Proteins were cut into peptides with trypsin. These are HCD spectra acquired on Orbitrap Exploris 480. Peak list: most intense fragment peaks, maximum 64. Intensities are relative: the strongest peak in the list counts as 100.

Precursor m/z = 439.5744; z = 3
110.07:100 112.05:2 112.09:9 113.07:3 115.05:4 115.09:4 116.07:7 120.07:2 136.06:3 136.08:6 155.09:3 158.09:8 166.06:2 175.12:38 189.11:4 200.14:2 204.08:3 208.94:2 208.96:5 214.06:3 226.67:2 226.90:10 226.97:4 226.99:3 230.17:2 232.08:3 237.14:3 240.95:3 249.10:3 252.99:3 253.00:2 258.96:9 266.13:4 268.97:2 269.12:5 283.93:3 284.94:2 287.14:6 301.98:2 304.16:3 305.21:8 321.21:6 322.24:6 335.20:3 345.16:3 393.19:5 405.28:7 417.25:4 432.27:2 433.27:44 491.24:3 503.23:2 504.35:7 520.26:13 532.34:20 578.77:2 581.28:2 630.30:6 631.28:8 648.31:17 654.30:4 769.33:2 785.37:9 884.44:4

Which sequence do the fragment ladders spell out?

The neutral mass calculated from the precursor m/z 439.5744 and charge 3+ is 1315.701 Da.

For the y series, read from the C-terminus and start from water plus a proton (19.018):
y1 175.12: +156.10 = R
y2 304.16: +129.04 = E
y3 417.25: +113.09 = L/I
y4 520.26: +103.01 = C
y5 648.31: +128.05 = Q
y6 785.37: +137.06 = H
y7 884.44: +99.07 = V
Intact peptide (MH+) less the final y ion: 432.27 = Q with the terminal +304.21

b series, read from the N-terminus, starting from a proton (1.007):
b1 433.27: +432.26 = Q with the terminal +304.21
b2 532.34: +99.07 = V

(+304.21)-QVHQCIER, calculated mass 1315.699 Da, is the peptide that was matched. These steps cannot tell L from I.

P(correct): 99%
Peak assignments:
mz,ion
110.07,imm H
112.09,imm R-NH3
158.09,y1-NH3
175.12,y1
204.08,QC-CO internal
232.08,QC internal
237.14,VH internal
266.13,HQ internal
287.14,y2-NH3
304.16,y2
305.21,tag ion
335.20,b3^2+
345.16,QCI internal
393.19,y6^2+
405.28,a1
417.25,y3
433.27,b1
503.23,y4-NH3
504.35,a2
520.26,y4
532.34,b2
630.30,y5-H2O
631.28,y5-NH3
648.31,y5
785.37,y6
884.44,y7